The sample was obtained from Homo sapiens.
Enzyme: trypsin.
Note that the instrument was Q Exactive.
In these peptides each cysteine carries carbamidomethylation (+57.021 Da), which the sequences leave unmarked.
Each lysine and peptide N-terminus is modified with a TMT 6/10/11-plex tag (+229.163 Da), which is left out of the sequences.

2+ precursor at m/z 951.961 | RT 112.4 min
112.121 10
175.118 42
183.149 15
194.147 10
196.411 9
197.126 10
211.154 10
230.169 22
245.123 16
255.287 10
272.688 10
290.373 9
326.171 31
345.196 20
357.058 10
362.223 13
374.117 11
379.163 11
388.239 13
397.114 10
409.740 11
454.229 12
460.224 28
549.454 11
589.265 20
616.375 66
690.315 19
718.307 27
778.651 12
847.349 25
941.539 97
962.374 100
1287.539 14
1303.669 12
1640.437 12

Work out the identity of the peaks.
175.118 -> y1, 616.375 -> y5, 941.539 -> y8, 345.196 -> b1, 460.224 -> b2, 589.265 -> b3, 718.307 -> b4, 847.349 -> b5, 962.374 -> b6, 1287.539 -> b9, 245.123 -> y2-NH3, 690.315 -> a4, 326.171 -> int. DPL, 374.117 -> int. DEE, 454.229 -> int. PLDQ, 230.169 -> intact tag

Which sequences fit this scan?
DDEEEDPLDQLISR (prob. 99%)

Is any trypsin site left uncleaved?
There are none.

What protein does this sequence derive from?
Cytochrome c oxidase assembly factor 4 homolog, mitochondrial (COA4, Q9NYJ1), residues 18 to 31.